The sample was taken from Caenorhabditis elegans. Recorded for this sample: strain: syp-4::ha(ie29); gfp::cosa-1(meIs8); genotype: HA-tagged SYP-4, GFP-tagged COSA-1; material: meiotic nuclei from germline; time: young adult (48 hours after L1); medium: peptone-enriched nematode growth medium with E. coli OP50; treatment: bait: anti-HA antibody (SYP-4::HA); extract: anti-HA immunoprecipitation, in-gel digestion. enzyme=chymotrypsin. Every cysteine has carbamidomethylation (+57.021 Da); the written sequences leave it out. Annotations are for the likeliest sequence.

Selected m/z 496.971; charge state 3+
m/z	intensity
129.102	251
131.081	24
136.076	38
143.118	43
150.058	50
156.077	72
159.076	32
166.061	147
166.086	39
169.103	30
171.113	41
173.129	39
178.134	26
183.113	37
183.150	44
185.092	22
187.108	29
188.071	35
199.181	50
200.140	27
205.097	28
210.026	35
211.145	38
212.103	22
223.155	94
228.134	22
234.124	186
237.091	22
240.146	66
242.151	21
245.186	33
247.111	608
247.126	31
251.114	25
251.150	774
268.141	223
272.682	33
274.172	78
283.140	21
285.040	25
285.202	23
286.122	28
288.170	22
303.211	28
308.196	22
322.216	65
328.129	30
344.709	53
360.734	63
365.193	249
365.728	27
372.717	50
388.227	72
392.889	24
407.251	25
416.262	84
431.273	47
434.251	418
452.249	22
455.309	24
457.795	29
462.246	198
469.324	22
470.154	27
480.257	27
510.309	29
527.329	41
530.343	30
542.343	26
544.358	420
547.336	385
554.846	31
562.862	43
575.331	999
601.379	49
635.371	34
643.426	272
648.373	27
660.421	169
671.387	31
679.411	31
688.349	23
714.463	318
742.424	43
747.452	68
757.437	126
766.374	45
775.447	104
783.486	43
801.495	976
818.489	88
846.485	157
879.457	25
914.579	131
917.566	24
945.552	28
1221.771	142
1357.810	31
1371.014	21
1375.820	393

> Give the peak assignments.
575.33	b5
801.50	y7
544.36	y4
434.25	a4
547.34	a5
714.46	y6
643.43	y5
365.19	b3
268.14	b2
462.25	b4
846.49	b8
1221.77	y11
914.58	y8
757.44	b7-H2O
775.45	b7
818.49	a8
416.26	y3
388.23	b7++
747.45	a7
240.15	a2
322.22	y5++
344.71	b6++
183.15	internal PL-CO
562.86	y10++
143.12	internal AV-CO
783.49	y7-H2O
171.11	internal AV
527.33	y4-NH3
211.15	internal PL
272.68	y4++
159.08	internal SA
679.41	b12++
1357.81	b12
671.39	b6-NH3
457.80	y8++
945.55	b9
251.11	b2-NH3
131.08	internal SA-CO
455.31	internal AVKR
285.20	internal KR
308.20	internal PPL
288.17	b5++
242.15	y2-H2O

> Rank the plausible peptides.
[-17.0265]-QRPPLISAVKRQL
Certainty: secure, 99%

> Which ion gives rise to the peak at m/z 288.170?
m/z 288.170 corresponds to b5++, i.e. the first 5 residues (QRPPL), charge 2+.

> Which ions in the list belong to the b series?
b2, b3, b4, b5, b6, b7, b8, b9 and b12.